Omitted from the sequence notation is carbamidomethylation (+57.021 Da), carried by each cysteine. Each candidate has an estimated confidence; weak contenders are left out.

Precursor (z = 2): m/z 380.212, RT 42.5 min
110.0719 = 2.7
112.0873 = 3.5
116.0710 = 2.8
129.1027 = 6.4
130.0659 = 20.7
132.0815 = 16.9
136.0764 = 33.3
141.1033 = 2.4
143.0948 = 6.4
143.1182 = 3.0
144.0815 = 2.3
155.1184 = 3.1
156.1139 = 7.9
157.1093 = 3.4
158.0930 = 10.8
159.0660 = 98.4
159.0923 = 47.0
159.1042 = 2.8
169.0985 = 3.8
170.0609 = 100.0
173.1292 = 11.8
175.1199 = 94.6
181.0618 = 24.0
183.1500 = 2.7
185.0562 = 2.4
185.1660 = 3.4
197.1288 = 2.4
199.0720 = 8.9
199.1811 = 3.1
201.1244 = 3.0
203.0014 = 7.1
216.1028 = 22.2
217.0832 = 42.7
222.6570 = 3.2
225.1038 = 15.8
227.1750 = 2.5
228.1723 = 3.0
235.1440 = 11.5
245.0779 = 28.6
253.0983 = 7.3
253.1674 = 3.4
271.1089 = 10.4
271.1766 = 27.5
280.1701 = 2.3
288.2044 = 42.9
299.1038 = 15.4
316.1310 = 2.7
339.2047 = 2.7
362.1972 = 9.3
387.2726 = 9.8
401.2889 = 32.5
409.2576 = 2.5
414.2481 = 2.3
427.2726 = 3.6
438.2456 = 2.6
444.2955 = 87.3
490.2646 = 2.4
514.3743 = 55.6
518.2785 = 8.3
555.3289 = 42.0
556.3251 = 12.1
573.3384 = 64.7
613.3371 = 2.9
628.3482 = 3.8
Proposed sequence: WEGVLR
Confidence in the match: 99%
Share of listed intensity explained: 39%
Protein match: Kelch-like protein 40 (KLHL40, Q2TBA0)
Protein positions: 593-598
Organism: Homo sapiens
Measured neutral mass: 758.409 Da
Order not fixed by the main ion series: none
Assigned peaks:
- 112.0873: immonium R-NH3
- 157.1093: y1-H2O
- 158.0930: y1-NH3
- 159.0923: immonium W
- 175.1199: y1
- 271.1766: y2-NH3
- 288.2044: y2
- 316.1310: b2
- 387.2726: y3
- 427.2726: y4-NH3
- 444.2955: y4
- 555.3289: y5-H2O
- 573.3384: y5

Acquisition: The sample was prepared from Homo sapiens. The peptides result from digestion with trypsin. Fragmentation used: HCD.